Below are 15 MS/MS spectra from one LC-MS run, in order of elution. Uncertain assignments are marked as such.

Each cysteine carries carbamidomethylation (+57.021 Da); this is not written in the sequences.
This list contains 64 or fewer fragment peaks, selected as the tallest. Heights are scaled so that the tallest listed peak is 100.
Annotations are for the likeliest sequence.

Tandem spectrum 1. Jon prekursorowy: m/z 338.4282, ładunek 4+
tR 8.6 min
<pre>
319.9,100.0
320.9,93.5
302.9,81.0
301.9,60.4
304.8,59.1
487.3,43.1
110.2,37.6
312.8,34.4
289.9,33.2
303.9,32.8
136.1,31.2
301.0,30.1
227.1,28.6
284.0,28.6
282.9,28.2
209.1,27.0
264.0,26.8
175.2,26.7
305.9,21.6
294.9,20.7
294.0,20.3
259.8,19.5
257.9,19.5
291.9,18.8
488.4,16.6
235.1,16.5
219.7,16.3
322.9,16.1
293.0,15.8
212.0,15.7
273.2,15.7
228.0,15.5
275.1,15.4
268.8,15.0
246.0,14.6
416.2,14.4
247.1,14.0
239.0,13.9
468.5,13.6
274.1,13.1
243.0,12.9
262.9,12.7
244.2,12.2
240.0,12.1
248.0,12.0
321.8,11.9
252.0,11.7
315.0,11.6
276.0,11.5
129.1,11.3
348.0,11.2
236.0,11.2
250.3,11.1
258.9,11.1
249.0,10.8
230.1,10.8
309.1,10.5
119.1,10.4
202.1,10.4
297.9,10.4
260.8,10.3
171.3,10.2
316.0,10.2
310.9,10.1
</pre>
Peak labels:
175.2 → y1 +R
302.9 → y2 +K
416.2 → y3 +L
487.3 → y4 +A
312.8 → y5++ +H
301.0 → b2 +YH
110.2 → H immonium
136.1 → Y immonium
488.4 → y4 isotope
Best hit: YHPEEAHALKR
Match probability: 99%
Mods: none
Chemical formula: C60H91N19O17
Calculated mass: 1349.6840 Da
Residues the ladder does not order: Y1-H2, P3-A6

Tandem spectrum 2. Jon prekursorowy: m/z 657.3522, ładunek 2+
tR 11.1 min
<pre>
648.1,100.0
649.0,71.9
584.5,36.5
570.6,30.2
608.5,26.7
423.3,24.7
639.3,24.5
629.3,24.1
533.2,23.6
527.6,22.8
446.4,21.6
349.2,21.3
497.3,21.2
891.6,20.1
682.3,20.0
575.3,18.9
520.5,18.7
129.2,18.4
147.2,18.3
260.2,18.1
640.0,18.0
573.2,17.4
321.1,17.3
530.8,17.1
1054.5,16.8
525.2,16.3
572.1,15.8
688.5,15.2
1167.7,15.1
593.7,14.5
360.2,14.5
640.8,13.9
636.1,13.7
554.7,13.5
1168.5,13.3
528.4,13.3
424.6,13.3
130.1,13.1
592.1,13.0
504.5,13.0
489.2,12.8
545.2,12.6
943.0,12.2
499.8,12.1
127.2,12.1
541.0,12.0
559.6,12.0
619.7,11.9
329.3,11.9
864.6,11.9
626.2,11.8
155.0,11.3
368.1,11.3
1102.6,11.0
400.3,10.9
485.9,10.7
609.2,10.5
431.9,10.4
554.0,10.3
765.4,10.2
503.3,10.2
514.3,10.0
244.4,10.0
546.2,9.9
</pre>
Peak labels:
147.2 → y1 +K
260.2 → y2 +L
423.3 → y3 +Y
609.2 → y5 +GE
765.4 → y6 +R
864.6 → y7 +V
1102.6 → y9 +HT
155.0 → b2 +GP
349.2 → b4 +GH
891.6 → b9
1054.5 → b10 +Y
1167.7 → b11 +L
584.5 → b11++
129.2 → y1-H2O
321.1 → a4
648.1 → p-H2O++
1168.5 → b11 isotope
Best hit: GPGHTVRGEYLK
Match probability: 99%
Mods: none
Chemical formula: C58H92N18O17
Calculated mass: 1312.6888 Da
Protein: Ketol-acid reductoisomerase (NADP(+)) (ilvC, A9VZF3)
Residues the ladder does not order: G1-P2, G8-E9

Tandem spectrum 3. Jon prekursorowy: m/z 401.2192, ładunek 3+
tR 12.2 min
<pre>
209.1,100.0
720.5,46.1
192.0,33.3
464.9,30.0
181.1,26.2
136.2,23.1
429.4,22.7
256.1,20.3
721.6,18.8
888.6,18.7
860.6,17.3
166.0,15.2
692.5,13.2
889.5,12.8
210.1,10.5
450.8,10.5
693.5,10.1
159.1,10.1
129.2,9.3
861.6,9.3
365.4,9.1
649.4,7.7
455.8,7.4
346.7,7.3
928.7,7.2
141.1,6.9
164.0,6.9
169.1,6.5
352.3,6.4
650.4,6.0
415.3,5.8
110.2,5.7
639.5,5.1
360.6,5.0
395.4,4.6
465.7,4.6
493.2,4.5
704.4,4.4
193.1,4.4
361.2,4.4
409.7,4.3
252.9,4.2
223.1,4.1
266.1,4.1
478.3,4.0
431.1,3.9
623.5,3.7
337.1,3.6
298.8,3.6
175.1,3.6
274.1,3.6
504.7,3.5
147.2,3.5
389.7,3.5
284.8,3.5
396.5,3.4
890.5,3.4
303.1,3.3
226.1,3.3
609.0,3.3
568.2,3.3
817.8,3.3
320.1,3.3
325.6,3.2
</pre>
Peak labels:
274.1 → y3 +PAS
209.1 → b2 +AH
352.3 → b6++
429.4 → b8++ +PG
928.7 → b9 +A
464.9 → b9++
159.1 → y2-H2O
256.1 → y3-H2O
181.1 → a2
110.2 → H immonium
Best hit: AHPLRQPGAPAS
Match probability: 90%
Mods: none
Chemical formula: C52H84N18O15
Calculated mass: 1200.6364 Da
Residues the ladder does not order: A1-H2, P3-Q6, P7-G8, P10-S12

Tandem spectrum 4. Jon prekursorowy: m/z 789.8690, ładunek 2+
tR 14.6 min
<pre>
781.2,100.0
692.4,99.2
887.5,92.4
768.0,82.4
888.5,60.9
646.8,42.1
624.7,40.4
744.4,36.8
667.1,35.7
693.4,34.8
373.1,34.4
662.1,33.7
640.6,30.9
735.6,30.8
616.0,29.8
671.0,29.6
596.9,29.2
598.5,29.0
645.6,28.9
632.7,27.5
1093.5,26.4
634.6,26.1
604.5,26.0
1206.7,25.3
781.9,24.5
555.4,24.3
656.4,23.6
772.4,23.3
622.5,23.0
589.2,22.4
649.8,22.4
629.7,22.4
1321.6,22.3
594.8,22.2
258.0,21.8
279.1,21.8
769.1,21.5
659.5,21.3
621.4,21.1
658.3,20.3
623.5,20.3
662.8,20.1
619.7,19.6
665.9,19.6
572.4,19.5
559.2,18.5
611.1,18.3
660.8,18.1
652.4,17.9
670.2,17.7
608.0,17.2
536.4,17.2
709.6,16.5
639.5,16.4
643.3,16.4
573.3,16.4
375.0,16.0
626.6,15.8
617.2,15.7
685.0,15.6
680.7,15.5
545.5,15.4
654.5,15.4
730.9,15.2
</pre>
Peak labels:
692.4 → y6
1093.5 → y11
1206.7 → y12 +L
1321.6 → y13 +D
258.0 → b2 +TR
373.1 → b3 +D
772.4 → b8
887.5 → b9 +D
572.4 → a6
781.2 → p-H2O++
693.4 → y6 isotope
888.5 → b9 isotope
Best hit: TRDLGGTADTQACGR
Match probability: 90%
Mods: only the fixed ones
Chemical formula: C60H103N23O25S
Calculated mass: 1577.7216 Da
Residues the ladder does not order: T1-R2, G5-A8, T10-R15

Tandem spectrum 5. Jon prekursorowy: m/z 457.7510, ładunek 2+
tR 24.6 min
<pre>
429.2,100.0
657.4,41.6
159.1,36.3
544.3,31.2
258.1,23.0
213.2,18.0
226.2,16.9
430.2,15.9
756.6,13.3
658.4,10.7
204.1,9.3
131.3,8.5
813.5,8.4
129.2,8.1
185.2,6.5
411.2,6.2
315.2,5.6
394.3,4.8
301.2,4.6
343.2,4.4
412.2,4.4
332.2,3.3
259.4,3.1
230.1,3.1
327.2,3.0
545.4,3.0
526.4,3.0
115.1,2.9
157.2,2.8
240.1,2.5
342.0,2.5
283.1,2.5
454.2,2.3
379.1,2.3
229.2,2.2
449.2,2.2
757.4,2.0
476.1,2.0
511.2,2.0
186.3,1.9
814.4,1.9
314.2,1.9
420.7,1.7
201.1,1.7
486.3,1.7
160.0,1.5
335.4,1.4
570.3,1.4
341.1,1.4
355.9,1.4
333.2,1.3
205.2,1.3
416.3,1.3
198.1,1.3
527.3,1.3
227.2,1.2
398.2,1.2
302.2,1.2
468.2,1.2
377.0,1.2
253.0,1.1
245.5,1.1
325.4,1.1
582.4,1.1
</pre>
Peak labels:
204.1 → y2 +GK
332.2 → y3 +Q
429.2 → y4 +P
544.3 → y5 +D
657.4 → y6 +L
756.6 → y7 +V
813.5 → y8 +G
159.1 → b2 +TG
258.1 → b3 +V
129.2 → y1-H2O
315.2 → y3-NH3
526.4 → y5-H2O
240.1 → b3-H2O
131.3 → a2
230.1 → a3
343.2 → a4
430.2 → y4 isotope
545.4 → y5 isotope
658.4 → y6 isotope
757.4 → y7 isotope
814.4 → y8 isotope
Best hit: TGVLDPQGK
Match probability: 99%
Mods: none
Chemical formula: C39H67N11O14
Calculated mass: 913.4869 Da
Protein: Phosphoribosylformylglycinamidine synthase subunit PurS (purS, A0AAX3WGC4)
Residues the ladder does not order: G8-K9

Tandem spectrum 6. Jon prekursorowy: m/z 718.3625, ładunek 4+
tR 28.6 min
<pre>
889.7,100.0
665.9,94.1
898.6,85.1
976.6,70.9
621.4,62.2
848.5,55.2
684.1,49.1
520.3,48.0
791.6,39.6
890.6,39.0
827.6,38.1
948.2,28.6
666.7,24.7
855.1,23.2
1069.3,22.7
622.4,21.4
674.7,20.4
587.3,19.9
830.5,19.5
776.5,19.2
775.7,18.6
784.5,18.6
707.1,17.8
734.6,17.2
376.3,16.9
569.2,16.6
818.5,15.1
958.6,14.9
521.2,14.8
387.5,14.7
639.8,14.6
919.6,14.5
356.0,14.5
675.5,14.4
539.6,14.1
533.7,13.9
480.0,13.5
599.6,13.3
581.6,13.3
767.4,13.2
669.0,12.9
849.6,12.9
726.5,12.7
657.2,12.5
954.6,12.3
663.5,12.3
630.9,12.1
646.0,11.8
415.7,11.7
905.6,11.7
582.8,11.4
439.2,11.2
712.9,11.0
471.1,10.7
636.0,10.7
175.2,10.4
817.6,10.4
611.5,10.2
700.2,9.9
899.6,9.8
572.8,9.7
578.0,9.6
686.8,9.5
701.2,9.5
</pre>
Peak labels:
376.3 → y4
520.3 → y6 +GS
621.4 → y7 +T
734.6 → y8 +L
791.6 → y9 +G
848.5 → y10 +G
919.6 → y11 +A
976.6 → y12 +G
356.0 → b8++
684.1 → b14++
855.1 → b18++
898.6 → b19++ +S
948.2 → b20++ +V
1069.3 → b24++
830.5 → y10-H2O
817.6 → b17-H2O++
889.7 → b19-H2O++
521.2 → y6 isotope
622.4 → y7 isotope
849.6 → y10 isotope
Best hit: AASPSPAKDRNEAAPSTGSVGAGGLTGSGATK
Match probability: 90%
Mods: none
Chemical formula: C117H196N38O46
Calculated mass: 2869.4166 Da
Protein: Uncharacterized protein (TK0001_3558, A0A2N9ASL3)
Residues the ladder does not order: A1-K8, D9-A14, P15-G18, G27-S28, G29-K32

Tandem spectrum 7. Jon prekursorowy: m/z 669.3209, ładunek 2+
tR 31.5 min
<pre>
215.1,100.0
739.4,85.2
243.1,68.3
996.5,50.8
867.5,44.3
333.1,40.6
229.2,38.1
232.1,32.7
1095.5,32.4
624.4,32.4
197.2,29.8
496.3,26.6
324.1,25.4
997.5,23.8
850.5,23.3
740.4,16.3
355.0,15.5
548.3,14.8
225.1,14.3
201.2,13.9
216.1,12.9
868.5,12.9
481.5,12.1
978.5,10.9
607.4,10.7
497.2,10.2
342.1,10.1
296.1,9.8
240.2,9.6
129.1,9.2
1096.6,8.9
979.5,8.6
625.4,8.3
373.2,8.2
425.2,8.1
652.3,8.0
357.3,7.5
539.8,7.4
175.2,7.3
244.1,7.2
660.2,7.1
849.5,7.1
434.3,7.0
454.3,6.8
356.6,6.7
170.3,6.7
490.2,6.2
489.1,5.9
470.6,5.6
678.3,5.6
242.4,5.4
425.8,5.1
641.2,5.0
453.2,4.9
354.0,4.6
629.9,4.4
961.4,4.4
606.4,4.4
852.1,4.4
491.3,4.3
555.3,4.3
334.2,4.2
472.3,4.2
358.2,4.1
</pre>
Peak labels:
175.2 → y1 +R
232.1 → y2 +G
333.1 → y3 +T
496.3 → y4 +Y
624.4 → y5 +Q
739.4 → y6 +D
867.5 → y7 +Q
434.3 → y7++
996.5 → y8 +E
1095.5 → y9 +V
548.3 → y9++
243.1 → b2 +EI
606.4 → y5-H2O
849.5 → y7-H2O
978.5 → y8-H2O
225.1 → b2-H2O
324.1 → b3-H2O
453.2 → b4-H2O
454.3 → b4-NH3
215.1 → a2
497.2 → y4 isotope
625.4 → y5 isotope
740.4 → y6 isotope
868.5 → y7 isotope
979.5 → y8-H2O isotope
997.5 → y8 isotope
1096.6 → y9 isotope
Best hit: EIVEQDQYTGR
Match probability: 99%
Mods: none
Chemical formula: C56H88N16O22
Calculated mass: 1336.6259 Da
Residues the ladder does not order: E1-I2

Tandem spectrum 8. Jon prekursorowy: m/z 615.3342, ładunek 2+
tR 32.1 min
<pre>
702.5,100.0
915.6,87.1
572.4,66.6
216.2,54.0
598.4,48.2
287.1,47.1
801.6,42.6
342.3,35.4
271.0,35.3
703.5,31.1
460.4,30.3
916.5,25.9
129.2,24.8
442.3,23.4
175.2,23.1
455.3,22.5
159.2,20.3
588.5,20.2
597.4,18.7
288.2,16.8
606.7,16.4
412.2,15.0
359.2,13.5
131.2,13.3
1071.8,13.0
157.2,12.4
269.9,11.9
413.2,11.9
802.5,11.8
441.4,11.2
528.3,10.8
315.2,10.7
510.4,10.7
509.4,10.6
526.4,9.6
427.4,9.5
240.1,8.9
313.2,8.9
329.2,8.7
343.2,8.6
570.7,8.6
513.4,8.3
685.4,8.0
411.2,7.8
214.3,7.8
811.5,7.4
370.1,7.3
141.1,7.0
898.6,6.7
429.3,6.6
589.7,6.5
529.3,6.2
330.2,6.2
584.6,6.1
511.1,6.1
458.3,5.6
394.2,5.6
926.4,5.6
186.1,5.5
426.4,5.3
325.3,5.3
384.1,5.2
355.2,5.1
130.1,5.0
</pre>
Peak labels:
175.2 → y1 +R
359.2 → y3 +AL
460.4 → y4 +T
588.5 → y5 +Q
702.5 → y6 +N
801.6 → y7 +V
915.6 → y8 +N
458.3 → y8++
1071.8 → y10 +GV
159.2 → b2 +SA
216.2 → b3 +G
315.2 → b4 +V
429.3 → b5 +N
528.3 → b6 +V
157.2 → y1-H2O
342.3 → y3-NH3
442.3 → y4-H2O
685.4 → y6-NH3
898.6 → y8-NH3
141.1 → b2-H2O
411.2 → b5-H2O
412.2 → b5-NH3
510.4 → b6-H2O
131.2 → a2
606.7 → p-H2O++
703.5 → y6 isotope
802.5 → y7 isotope
916.5 → y8 isotope
Best hit: SAGVNVNQTALR
Match probability: 99%
Mods: none
Chemical formula: C50H88N18O18
Calculated mass: 1228.6524 Da
Residues the ladder does not order: S1-A2, A10-L11

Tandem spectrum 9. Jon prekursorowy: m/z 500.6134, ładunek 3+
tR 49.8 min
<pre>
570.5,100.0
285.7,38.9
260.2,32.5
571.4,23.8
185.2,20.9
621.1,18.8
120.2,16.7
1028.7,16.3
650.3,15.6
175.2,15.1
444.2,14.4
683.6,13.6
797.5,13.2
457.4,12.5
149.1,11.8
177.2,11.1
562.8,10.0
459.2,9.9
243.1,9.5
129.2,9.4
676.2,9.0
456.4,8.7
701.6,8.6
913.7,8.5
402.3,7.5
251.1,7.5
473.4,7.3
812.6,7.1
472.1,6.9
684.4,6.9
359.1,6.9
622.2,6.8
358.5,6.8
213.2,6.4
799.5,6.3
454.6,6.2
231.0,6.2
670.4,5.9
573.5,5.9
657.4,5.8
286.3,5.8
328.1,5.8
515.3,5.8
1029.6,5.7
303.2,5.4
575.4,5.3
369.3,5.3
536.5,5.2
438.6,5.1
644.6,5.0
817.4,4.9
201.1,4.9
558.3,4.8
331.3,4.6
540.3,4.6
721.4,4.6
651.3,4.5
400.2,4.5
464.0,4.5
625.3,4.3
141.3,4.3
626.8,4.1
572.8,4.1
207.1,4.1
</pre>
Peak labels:
175.2 → y1 +R
303.2 → y2 +K
402.3 → y3 +V
473.4 → y4 +A
570.5 → y5 +P
285.7 → y5++
683.6 → y6 +I
812.6 → y7 +E
913.7 → y8 +T
1028.7 → y9 +D
621.1 → y11++ +VI
260.2 → b2 +MQ
817.4 → b7
456.4 → y4-NH3
676.2 → y12-H2O++
243.1 → b2-NH3
670.4 → b6-H2O
331.3 → a3
684.4 → y6 isotope
1029.6 → y9 isotope
Best hit: MQVIDTEIPAVKR
Match probability: 99%
Mods: none
Chemical formula: C65H114N18O20S
Calculated mass: 1498.8177 Da
Residues the ladder does not order: M1-Q2, V3-I4

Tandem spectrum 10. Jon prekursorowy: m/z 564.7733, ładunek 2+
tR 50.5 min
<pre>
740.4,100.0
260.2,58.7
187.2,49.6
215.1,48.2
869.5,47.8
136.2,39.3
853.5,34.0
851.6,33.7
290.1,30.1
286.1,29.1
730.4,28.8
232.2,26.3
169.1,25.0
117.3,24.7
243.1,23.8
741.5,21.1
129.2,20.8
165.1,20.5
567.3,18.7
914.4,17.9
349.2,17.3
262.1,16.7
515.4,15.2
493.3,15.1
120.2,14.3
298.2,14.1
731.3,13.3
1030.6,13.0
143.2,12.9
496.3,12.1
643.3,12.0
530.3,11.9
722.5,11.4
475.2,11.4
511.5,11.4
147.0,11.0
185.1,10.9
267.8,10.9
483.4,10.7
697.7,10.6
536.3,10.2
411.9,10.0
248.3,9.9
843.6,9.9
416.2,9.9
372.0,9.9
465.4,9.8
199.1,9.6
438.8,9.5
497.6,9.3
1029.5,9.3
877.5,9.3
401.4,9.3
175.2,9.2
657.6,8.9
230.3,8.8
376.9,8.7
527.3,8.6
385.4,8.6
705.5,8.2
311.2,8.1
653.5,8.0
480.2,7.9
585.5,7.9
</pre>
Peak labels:
147.0 → y1 +K
248.3 → y2 +T
349.2 → y3 +T
496.3 → y4 +F
643.3 → y5 +F
740.4 → y6 +P
869.5 → y7 +E
1029.5 → y8 +C
515.4 → y8++
260.2 → b2 +VC
129.2 → y1-H2O
232.2 → a2
120.2 → F immonium
741.5 → y6 isotope
Best hit: VCEPFFTTK
Match probability: 99%
Mods: only the fixed ones
Chemical formula: C52H77N11O15S
Calculated mass: 1127.5321 Da
Residues the ladder does not order: none

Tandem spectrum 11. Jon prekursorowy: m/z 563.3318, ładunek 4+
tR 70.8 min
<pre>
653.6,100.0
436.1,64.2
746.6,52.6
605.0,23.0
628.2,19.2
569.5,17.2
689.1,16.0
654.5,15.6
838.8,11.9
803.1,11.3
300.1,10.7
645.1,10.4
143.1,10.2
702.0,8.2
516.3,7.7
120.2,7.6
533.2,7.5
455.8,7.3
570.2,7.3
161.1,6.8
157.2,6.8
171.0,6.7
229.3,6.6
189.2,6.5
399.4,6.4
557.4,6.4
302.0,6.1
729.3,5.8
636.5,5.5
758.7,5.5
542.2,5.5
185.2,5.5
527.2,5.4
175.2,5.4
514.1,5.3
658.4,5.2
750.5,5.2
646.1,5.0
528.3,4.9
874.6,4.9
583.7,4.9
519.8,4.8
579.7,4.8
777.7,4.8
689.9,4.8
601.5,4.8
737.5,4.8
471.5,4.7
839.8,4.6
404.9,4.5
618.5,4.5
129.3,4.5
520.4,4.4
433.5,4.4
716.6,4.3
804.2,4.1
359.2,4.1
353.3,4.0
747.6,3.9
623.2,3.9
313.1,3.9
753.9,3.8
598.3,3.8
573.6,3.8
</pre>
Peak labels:
175.2 → y1 +R
569.5 → y10++
605.0 → y11++ +A
653.6 → y12++ +P
436.1 → y12+++
689.1 → y13++ +A
746.6 → y14++ +D
803.1 → y15++ +L
838.8 → y16++ +A
702.0 → y21+++
874.6 → b9
628.2 → b7-H2O
Best hit: FGSIGLALDAPAVQLVARPAKR
Match probability: 99%
Mods: none
Chemical formula: C102H172N30O27
Calculated mass: 2249.3008 Da
Residues the ladder does not order: G2-L6, V13-K21

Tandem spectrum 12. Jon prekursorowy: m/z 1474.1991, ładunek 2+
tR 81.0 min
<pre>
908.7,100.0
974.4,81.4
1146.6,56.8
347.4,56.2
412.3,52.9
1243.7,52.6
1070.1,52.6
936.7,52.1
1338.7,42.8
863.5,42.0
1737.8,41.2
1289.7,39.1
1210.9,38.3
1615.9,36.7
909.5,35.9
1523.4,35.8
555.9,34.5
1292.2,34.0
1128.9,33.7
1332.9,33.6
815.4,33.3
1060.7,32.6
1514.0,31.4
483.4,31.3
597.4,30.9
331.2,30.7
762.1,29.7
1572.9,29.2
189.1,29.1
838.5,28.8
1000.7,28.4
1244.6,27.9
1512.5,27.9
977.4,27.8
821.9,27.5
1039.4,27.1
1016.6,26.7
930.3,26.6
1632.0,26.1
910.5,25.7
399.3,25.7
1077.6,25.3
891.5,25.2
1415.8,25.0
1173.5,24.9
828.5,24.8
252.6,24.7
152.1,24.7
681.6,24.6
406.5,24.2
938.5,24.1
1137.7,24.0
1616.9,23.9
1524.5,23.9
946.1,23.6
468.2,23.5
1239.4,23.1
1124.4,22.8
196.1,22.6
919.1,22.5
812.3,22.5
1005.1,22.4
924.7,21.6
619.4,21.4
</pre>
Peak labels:
347.4 → y3 +TVK
815.4 → y7
1146.6 → y10 +SDE
1332.9 → y11 +W
1632.0 → y14 +VTV
1243.7 → y21++
891.5 → b8
1415.8 → b12
1615.9 → b14 +TV
863.5 → a8
1616.9 → b14 isotope
Best hit: IYNAEDGKFYDVTVWSDEPEELTVK
Match probability: 90%
Mods: none
Chemical formula: C134H195N29O46
Calculated mass: 2946.3811 Da
Residues the ladder does not order: I1-A4, E5-K8, F9-D11, T13-V14, S16-E18, P19-L22, T23-K25

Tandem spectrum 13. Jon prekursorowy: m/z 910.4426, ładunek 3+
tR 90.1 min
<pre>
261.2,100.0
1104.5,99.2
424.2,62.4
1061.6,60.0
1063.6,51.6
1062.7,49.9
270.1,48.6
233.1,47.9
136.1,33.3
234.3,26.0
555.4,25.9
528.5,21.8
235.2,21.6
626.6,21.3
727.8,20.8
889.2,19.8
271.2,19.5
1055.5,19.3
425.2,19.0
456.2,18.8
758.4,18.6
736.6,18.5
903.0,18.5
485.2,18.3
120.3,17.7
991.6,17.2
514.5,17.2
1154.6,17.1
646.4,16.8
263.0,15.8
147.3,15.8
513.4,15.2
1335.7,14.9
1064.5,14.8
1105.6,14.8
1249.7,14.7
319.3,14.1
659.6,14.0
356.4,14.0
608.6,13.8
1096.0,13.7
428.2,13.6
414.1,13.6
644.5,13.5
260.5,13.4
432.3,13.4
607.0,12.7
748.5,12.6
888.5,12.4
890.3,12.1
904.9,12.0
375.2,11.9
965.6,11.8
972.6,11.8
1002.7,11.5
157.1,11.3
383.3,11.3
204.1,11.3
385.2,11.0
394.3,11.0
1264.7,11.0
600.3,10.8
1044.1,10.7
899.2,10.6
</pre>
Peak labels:
147.3 → y1 +K
748.5 → y6
1055.5 → y17++
1104.5 → y18++ +P
736.6 → y18+++
261.2 → b2 +LF
424.2 → b3 +Y
233.1 → a2
991.6 → y8 or b16++
120.3 → F immonium
136.1 → Y immonium
425.2 → b3 isotope
Best hit: LFYVPSNEWGMDIWNEPVNYKK
Match probability: 70%
Competing matches: LFYVPSNEWGMDLWNEPVNYKK (20%)

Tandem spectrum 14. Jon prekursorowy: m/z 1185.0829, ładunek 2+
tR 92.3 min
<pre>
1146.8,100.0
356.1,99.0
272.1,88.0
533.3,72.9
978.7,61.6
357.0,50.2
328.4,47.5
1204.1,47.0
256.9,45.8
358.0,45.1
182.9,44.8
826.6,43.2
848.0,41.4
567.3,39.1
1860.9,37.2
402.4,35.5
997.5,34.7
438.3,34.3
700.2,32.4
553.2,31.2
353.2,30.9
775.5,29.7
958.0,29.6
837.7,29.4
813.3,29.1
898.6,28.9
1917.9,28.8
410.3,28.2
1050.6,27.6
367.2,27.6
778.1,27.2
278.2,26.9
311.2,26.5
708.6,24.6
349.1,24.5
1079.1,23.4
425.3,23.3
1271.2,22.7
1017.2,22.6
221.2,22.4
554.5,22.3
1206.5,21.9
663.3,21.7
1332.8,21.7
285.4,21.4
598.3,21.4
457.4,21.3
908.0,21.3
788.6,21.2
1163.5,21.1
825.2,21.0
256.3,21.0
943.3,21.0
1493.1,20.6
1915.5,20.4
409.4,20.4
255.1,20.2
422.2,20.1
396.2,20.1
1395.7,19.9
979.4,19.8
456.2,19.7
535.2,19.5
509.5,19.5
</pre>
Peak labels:
272.1 → y2 +PR
533.3 → y4 +TC
775.5 → y6 +IE
958.0 → y18++
256.9 → b3 +GAQ
356.1 → b4 +V
708.6 → b8
978.7 → b11 +GNV
255.1 → y2-NH3
438.3 → b5-NH3
Best hit: GAQVVGPVGNVDDALAMIETCPR
Match probability: 90%
Mods: only the fixed ones
Chemical formula: C99H165N29O34S2
Calculated mass: 2368.1515 Da
Protein: Response regulator (BK022_14300, A0A1S1P890)
Residues the ladder does not order: G1-Q3, G6-V8, G9-V11, D12-M17, I18-E19, T20-C21, P22-R23

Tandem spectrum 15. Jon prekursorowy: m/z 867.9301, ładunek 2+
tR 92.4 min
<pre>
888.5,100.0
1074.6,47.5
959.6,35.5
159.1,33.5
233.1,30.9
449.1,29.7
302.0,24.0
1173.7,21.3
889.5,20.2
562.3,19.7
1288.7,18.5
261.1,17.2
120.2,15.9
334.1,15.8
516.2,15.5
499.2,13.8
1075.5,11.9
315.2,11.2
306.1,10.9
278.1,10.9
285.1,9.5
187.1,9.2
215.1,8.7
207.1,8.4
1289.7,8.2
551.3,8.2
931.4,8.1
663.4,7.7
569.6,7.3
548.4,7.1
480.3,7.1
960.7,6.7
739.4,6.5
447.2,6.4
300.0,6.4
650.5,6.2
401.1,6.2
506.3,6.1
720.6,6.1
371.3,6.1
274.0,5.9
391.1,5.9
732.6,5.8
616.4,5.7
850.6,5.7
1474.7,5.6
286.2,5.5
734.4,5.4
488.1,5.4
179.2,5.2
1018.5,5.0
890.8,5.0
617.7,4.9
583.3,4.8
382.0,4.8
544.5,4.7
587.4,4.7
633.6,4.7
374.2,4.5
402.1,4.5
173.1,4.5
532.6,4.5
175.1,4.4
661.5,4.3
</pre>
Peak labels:
175.1 → y1 +R
306.1 → y2 +M
506.3 → y4 +AE
720.6 → y6 +TL
888.5 → y8 +PA
959.6 → y9 +A
480.3 → y9++
1074.6 → y10 +D
1173.7 → y11 +V
587.4 → y11++
1288.7 → y12 +D
1474.7 → y13 +W
261.1 → b2 +IF
447.2 → b3 +W
562.3 → b4 +D
661.5 → b5 +V
544.5 → b4-H2O
233.1 → a2
120.2 → F immonium
159.1 → W immonium
889.5 → y8 isotope
960.7 → y9 isotope
1075.5 → y10 isotope
1289.7 → y12 isotope
Best hit: IFWDVDAPATLAEMR
Match probability: 99%
Mods: none
Chemical formula: C79H119N19O23S
Calculated mass: 1733.8447 Da
Residues the ladder does not order: I1-F2, P8-A9, T10-L11, A12-E13

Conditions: The origin of the sample is Methylorubrum extorquens PA1. The sample: strain: PA1; material: bacterial cells. Protease for the digest: trypsin. Instrument used: Orbitrap Fusion. Fragmentation used: HCD. Low-resolution MS/MS; allow 0.5 m/z on fragment masses.